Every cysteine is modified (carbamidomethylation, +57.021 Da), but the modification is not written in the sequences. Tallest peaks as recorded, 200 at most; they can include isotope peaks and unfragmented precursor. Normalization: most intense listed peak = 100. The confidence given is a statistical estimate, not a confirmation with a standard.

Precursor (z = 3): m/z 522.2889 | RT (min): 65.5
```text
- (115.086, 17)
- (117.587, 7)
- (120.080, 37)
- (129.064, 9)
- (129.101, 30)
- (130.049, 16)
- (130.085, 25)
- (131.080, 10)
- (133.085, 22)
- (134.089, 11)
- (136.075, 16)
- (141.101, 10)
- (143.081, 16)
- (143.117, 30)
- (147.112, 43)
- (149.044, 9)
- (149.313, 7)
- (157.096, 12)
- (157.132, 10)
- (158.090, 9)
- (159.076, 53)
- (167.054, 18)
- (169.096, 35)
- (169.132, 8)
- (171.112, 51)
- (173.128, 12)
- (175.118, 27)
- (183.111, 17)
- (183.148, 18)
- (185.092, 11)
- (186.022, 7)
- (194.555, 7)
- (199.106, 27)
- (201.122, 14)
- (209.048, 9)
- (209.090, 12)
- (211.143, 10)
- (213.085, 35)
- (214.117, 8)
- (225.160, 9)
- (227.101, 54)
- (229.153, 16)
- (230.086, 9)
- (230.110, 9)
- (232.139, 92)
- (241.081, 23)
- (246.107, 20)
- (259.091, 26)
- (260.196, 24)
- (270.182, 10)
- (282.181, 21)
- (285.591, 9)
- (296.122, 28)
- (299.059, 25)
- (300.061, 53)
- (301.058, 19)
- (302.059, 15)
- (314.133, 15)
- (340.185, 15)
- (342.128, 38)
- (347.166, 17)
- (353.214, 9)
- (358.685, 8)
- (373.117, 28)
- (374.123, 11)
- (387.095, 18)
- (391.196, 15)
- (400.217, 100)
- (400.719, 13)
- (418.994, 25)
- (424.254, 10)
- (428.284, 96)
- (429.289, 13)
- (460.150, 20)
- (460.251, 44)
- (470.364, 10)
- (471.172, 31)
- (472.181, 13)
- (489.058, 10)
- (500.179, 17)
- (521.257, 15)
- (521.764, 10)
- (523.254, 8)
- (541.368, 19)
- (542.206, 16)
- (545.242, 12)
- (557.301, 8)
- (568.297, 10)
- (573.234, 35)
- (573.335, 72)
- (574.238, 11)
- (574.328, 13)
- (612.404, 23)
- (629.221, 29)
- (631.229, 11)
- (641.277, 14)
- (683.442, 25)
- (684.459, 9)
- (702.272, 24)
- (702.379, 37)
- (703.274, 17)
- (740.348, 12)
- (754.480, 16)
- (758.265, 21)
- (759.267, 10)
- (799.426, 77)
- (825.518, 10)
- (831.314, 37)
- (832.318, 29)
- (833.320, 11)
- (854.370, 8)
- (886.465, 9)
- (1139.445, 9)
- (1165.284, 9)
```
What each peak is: y1 +K = 147.112; y2 +I = 260.196; y4 +PA = 428.284; y5 +L = 541.368; y6 +A = 612.404; y7 +A = 683.442; y8 +A = 754.480; y9 +A = 825.518; b2 +VA = 171.112; b3 +V = 270.182; b7 = 740.348; y1-H2O = 129.101; y1-NH3 = 130.085; a2 = 143.117; y4 iso1 = 429.289
Suggested sequence: VAVPDEEAAAALPAIK
ID confidence: almost certain, 99%
Next best: n/a
Modified residues: none | Calculated monoisotopic mass: 1563.8508 Da | Mass error: -3.8 ppm | Intensity explained: 18% | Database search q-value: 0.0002 | Species: Nitrospira moscoviensis | Measured neutral mass: 1563.845 Da

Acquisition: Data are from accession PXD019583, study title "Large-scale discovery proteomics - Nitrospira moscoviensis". The sample was obtained from Nitrospira moscoviensis. Sample details: run type: fraction series; strain: M-1; genome: NZ_CP011801.1; material: cells; medium: NOB mineral salts medium with nitrite; setting: membrane bioreactor, steady state; extract: soluble protein fraction, high pH reversed-phase fractionated; fraction: high pH fraction 3. Digestion was done with trypsin. The instrument used was Q Exactive.